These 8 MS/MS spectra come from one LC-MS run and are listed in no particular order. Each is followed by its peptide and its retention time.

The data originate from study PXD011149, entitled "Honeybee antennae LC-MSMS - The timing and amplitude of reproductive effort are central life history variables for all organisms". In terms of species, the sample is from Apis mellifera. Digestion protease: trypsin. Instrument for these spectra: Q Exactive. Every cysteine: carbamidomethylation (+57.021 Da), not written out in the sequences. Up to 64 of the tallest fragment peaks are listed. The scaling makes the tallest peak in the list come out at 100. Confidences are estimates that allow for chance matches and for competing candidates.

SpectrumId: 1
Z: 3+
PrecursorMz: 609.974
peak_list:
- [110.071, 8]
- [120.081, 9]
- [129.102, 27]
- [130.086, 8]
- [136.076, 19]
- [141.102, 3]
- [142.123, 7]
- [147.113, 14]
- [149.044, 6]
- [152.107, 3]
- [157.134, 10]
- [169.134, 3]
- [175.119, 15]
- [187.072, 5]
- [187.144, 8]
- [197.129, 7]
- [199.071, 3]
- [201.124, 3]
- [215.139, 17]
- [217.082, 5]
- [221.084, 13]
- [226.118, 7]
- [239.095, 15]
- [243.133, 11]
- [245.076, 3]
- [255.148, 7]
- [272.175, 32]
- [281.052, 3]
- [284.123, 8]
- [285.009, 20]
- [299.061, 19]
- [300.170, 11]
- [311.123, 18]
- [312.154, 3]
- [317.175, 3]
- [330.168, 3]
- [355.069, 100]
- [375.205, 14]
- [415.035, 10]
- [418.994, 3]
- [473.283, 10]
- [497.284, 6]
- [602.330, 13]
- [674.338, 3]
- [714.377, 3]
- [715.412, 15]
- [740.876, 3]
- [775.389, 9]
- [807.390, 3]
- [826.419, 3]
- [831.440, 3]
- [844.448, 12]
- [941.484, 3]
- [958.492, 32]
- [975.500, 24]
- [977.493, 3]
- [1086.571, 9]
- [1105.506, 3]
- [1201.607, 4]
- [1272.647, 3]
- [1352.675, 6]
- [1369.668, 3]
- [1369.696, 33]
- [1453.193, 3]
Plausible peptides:
- LTDEPADKNEIENAIR, 0.99
Interpreted peaks: 175.12 [y1], 473.28 [y4], 602.33 [y5], 715.41 [y6], 844.45 [y7], 958.49 [y8], 1086.57 [y9], 1201.61 [y10], 1272.65 [y11], 1369.70 [y12], 807.39 [y14^2], 215.14 [b2], 330.17 [b3], 941.48 [y8-17], 1352.68 [y12-17], 740.88 [y13-18^2], 197.13 [b2-18], 312.15 [b3-18], 187.14 [a2], 284.12 [internal PAD]
RT (min): 34.3

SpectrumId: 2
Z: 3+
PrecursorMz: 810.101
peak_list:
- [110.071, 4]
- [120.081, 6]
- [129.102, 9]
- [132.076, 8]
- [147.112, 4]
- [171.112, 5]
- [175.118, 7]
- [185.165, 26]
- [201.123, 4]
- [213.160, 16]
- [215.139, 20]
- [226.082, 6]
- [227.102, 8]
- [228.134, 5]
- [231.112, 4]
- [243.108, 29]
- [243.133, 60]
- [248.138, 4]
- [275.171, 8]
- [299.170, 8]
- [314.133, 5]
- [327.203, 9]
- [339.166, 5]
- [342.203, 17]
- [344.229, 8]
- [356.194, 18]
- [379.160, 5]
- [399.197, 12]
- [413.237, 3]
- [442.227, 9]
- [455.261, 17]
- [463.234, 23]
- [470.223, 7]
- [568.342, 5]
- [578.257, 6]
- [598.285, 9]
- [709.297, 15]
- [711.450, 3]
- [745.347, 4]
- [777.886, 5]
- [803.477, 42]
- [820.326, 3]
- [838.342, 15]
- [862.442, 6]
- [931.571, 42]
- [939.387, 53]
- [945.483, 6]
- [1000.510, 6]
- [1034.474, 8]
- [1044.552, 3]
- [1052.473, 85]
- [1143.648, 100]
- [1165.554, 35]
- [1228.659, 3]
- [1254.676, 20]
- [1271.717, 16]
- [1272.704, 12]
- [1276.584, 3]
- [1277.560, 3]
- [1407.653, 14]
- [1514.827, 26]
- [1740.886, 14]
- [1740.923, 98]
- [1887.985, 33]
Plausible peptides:
- LEVAQFPESGVQPDKPATFLVR, 0.99
Interpreted peaks: 175.12 [y1], 803.48 [y7], 931.57 [y8], 1143.65 [y10], 1271.72 [y11], 1514.83 [y14], 1740.92 [y16], 1887.99 [y17], 243.13 [b2], 342.20 [b3], 413.24 [b4], 1254.68 [y11-17], 215.14 [a2], 171.11 [internal VA], 227.10 [internal PE], 228.13 [internal VQ], 299.17 [internal VAQ], 314.13 [internal PES], 470.22 [internal PESGV], 598.29 [internal PESGVQ], 120.08 [F immonium]
Probably mixed in: VINQILTEMDGMGAK (2+), giving 147.11 [y1], 213.16 [b2], 275.17 [y3], 327.20 [b3], 455.26 [b4], 463.23 [y5], 568.34 [b5], 578.26 [y6], 709.30 [y7], 838.34 [y8], 939.39 [y9], 1052.47 [y10], 1165.55 [y11], 1407.65 [y13]
RT (min): 66.5

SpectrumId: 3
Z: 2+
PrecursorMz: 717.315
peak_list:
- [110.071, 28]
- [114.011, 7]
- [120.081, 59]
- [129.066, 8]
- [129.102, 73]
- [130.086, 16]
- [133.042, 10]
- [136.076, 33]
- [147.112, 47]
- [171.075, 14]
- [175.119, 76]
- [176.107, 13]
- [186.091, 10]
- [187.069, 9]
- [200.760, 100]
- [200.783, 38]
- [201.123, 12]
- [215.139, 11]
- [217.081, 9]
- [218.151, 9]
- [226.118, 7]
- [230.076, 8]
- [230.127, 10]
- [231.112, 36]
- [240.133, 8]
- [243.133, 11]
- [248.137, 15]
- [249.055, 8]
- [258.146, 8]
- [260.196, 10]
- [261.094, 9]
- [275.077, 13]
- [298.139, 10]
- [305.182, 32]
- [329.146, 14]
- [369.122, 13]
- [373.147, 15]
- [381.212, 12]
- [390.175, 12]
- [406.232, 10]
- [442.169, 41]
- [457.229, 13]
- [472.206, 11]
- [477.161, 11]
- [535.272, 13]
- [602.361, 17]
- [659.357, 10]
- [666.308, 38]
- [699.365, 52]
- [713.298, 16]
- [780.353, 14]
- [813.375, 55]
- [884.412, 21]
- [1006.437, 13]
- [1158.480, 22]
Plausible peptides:
- QFNCAFMETSAK, 0.99
Interpreted peaks: 147.11 [y1], 218.15 [y2], 305.18 [y3], 406.23 [y4], 535.27 [y5], 666.31 [y6], 813.38 [y7], 884.41 [y8], 1158.48 [y10], 390.18 [b3], 129.10 [y1-18], 130.09 [y1-17], 201.12 [y2-17], 373.15 [b3-17], 248.14 [a2], 120.08 [F immonium], 133.04 [C(cam) immonium]
RT (min): 33.4

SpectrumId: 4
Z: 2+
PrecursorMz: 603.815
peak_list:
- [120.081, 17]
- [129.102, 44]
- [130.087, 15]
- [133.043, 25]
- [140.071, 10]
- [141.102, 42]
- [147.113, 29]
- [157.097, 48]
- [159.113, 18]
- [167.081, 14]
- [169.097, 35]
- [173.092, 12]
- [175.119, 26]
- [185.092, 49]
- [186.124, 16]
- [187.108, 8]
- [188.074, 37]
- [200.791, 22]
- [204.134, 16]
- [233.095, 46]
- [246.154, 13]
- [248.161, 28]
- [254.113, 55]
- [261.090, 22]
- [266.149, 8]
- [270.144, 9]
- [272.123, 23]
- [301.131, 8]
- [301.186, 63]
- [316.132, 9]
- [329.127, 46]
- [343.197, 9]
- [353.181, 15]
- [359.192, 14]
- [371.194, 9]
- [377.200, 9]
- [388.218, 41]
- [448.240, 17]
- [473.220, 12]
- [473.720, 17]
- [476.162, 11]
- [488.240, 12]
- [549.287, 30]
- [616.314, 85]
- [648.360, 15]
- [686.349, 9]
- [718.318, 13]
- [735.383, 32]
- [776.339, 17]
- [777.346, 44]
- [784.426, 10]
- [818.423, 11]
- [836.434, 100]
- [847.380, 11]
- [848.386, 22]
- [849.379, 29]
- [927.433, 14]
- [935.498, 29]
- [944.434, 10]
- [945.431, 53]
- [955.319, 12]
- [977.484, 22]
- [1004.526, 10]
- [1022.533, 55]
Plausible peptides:
- SPSVTSVTAETK, 0.99
Interpreted peaks: 147.11 [y1], 248.16 [y2], 377.20 [y3], 448.24 [y4], 549.29 [y5], 648.36 [y6], 735.38 [y7], 836.43 [y8], 935.50 [y9], 1022.53 [y10], 185.09 [b2], 272.12 [b3], 371.19 [b4], 129.10 [y1-18], 130.09 [y1-17], 359.19 [y3-18], 818.42 [y8-18], 1004.53 [y10-18], 167.08 [b2-18], 254.11 [b3-18], 353.18 [b4-18], 157.10 [a2], 343.20 [a4]
Probably mixed in: MEPACPMSPGK (2+), giving 204.13 [y2], 261.09 [b2], 301.19 [y3], 388.22 [y4], 616.31 [y6], 776.34 [y7], 847.38 [y8], 944.43 [y9]
RT (min): 13.4

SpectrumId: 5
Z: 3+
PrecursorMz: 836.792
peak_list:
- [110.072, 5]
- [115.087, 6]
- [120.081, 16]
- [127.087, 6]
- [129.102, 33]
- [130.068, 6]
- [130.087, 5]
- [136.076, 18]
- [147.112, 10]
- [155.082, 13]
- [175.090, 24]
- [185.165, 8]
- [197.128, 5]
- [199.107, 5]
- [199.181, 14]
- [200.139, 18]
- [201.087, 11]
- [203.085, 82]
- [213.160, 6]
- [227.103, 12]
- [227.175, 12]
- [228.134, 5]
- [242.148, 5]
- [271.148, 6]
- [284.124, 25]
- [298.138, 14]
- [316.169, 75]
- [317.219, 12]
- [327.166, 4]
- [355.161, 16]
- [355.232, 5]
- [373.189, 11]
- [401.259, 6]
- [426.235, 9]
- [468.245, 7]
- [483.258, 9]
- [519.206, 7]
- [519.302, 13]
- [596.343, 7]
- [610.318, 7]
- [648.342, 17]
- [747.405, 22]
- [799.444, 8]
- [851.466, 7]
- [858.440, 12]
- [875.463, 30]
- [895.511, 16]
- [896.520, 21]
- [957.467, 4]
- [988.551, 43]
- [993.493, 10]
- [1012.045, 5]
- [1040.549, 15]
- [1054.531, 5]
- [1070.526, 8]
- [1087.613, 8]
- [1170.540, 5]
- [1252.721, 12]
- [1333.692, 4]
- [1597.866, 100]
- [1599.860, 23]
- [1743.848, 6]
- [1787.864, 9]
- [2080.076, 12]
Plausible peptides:
- MALLGPEAKPGELNVLQVEAMGLK, 0.99
Interpreted peaks: 147.11 [y1], 317.22 [y3], 519.30 [y5], 648.34 [y6], 747.41 [y7], 875.46 [y8], 988.55 [y9], 1087.61 [y10], 1597.87 [y15], 799.44 [y15^2], 1012.05 [y19^2], 2080.08 [y20], 1040.55 [y20^2], 203.09 [b2], 316.17 [b3], 129.10 [y1-18], 130.09 [y1-17], 858.44 [y8-17], 175.09 [a2], 127.09 [internal GP-28], 155.08 [internal GP], 185.17 [internal VL-28], 199.11 [internal PE-28], 199.18 [internal LL-28], 200.14 [internal AK], 201.09 [internal EA], 213.16 [internal VL], 227.10 [internal PE], 227.18 [internal LL], 228.13 [internal LN], 242.15 [internal LQ], 284.12 [internal GPE], 298.14 [internal PEA], 355.16 [internal GPEA], 355.23 [internal ALLG], 373.19 [internal AMGL], 426.24 [internal PEAK], 610.32 [internal PGELNV]
RT (min): 96.0

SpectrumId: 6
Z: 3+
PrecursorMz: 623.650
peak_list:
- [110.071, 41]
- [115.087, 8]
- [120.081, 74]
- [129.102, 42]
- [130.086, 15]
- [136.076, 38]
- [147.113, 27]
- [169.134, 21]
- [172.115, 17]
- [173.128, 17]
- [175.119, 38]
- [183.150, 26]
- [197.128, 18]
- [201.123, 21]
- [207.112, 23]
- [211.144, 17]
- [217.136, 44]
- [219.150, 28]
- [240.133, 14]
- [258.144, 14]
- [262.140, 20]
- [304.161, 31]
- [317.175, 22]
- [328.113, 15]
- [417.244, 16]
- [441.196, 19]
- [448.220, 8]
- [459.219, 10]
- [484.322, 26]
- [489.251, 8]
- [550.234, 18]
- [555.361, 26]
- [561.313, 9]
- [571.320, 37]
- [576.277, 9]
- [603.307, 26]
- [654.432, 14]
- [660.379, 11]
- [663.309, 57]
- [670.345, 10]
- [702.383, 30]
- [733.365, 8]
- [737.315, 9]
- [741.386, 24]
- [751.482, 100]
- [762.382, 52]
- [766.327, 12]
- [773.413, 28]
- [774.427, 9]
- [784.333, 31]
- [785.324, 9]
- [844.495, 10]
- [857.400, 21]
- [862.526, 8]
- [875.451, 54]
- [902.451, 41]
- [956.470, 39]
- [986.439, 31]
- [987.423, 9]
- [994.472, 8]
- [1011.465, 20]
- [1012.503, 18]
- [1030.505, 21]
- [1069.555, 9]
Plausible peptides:
- FSPNHSNPIIVSAGWDK, 0.99
Interpreted peaks: 147.11 [y1], 262.14 [y2], 448.22 [y3], 576.28 [y5], 663.31 [y6], 762.38 [y7], 875.45 [y8], 784.33 [b7], 441.20 [b8^2], 994.47 [b9], 129.10 [y1-18], 130.09 [y1-17], 766.33 [b7-18], 207.11 [a2], 304.16 [a3], 240.13 [internal VSA-18], 258.14 [internal VSA], 550.23 [internal PNHSN], 110.07 [H immonium], 120.08 [F immonium]
RT (min): 49.0

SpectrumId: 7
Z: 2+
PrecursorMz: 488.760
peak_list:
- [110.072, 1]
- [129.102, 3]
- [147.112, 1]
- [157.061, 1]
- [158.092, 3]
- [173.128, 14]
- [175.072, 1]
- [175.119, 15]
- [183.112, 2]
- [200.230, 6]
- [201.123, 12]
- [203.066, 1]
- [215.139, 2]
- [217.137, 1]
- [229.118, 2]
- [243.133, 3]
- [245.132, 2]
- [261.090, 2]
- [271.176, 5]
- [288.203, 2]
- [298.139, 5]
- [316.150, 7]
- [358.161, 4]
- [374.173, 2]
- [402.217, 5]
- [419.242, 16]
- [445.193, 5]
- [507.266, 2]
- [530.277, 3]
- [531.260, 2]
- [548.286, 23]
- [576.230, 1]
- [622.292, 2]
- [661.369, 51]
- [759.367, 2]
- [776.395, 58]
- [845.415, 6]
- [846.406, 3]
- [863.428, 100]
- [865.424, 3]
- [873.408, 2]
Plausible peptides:
- ISDIEMLR, 0.99
Interpreted peaks: 175.12 [y1], 288.20 [y2], 419.24 [y3], 548.29 [y4], 661.37 [y5], 776.40 [y6], 863.43 [y7], 201.12 [b2], 316.15 [b3], 158.09 [y1-17], 271.18 [y2-17], 402.22 [y3-17], 530.28 [y4-18], 531.26 [y4-17], 759.37 [y6-17], 845.42 [y7-18], 846.41 [y7-17], 183.11 [b2-18], 298.14 [b3-18], 173.13 [a2], 175.07 [internal SD-28], 203.07 [internal SD], 215.14 [internal IE-28], 217.14 [internal ML-28], 229.12 [internal DI], 243.13 [internal IE], 245.13 [internal ML], 261.09 [internal EM], 358.16 [internal DIE], 374.17 [internal IEM], 445.19 [internal SDIE]
RT (min): 32.0

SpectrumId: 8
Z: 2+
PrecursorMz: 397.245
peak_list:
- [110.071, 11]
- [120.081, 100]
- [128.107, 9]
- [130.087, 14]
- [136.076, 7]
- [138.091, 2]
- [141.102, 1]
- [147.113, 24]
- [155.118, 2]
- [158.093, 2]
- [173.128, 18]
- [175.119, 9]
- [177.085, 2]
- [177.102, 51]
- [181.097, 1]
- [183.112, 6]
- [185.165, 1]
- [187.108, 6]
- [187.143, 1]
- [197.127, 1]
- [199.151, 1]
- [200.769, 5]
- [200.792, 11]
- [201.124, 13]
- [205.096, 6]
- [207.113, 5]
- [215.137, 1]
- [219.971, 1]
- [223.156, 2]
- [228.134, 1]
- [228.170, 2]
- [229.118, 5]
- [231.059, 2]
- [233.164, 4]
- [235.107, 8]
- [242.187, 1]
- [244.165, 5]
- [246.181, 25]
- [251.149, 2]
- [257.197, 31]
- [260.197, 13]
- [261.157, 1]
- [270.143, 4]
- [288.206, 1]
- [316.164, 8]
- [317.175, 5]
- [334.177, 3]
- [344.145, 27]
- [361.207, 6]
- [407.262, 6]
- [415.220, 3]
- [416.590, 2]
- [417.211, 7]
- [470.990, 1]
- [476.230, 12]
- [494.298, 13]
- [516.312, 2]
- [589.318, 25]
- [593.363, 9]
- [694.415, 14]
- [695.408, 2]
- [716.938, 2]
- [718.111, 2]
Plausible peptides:
- VTVSFLK, 0.99
Interpreted peaks: 147.11 [y1], 260.20 [y2], 407.26 [y3], 494.30 [y4], 593.36 [y5], 694.42 [y6], 201.12 [b2], 130.09 [y1-17], 242.19 [y2-18], 183.11 [b2-18], 173.13 [a2], 187.11 [internal VS], 207.11 [internal SF-28], 233.16 [internal FL-28], 235.11 [internal SF], 261.16 [internal FL], 316.16 [internal VSF-18], 334.18 [internal VSF], 120.08 [F immonium]
RT (min): 30.1